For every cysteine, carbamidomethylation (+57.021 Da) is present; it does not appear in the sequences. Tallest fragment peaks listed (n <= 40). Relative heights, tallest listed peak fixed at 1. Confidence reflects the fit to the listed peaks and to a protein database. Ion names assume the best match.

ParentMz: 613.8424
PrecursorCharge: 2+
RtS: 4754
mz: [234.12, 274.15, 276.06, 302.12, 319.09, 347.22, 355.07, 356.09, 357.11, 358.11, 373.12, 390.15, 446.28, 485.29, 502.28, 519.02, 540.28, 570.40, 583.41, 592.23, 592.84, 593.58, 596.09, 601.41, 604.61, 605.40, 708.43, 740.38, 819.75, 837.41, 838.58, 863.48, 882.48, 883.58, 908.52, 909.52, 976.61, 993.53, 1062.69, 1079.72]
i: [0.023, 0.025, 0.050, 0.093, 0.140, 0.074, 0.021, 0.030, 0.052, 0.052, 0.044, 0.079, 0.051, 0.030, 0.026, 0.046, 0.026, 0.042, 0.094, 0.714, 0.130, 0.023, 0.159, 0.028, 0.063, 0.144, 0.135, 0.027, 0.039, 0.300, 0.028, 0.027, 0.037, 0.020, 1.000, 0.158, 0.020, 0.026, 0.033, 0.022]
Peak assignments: {"y2 +SK": 234.12, "y3 +L": 347.22, "y4 +V": 446.28, "y6 +VY": 708.43, "y7 +E": 837.41, "y8 +A": 908.52, "y9 +K[+43.0058]": 1079.72, "y9++": 540.28, "b2 +FK[+43.0058]": 319.09, "b3 +A": 390.15, "b8": 993.53, "y5-NH3": 592.23, "b2-NH3": 302.12, "b3-NH3": 373.12, "b4-NH3": 502.28, "b5-NH3": 601.41, "b7-NH3": 863.48, "b8-NH3": 976.61, "y7 M+1": 838.58, "y8 M+1": 909.52}
Putative IDs:
1) FK[+43.0058]AEVYVLSK: 0.90
Modified residues: carbamylation on K2; Chemical formula: C58H91N13O16; Error: -0.3 ppm; Explained intensity: 73%; Bonds covered: 7 of 9; Taxon: Bacillus subtilis; Precursor neutral mass: 1225.670 Da

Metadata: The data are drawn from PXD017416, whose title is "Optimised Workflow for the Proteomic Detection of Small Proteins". Sampled organism(s): Bacillus subtilis subsp. subtilis str. 168. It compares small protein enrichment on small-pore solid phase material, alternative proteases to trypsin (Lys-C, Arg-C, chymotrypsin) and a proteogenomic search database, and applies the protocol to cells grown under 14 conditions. Conditions of this sample: strain: 168 trp+; material: cells; extract: Lys-C digest; method: LTQ Orbitrap Elite, CID. Digestion: trypsin. Frag. method: CID. Fragment masses are of low resolution, good to about 0.5 m/z.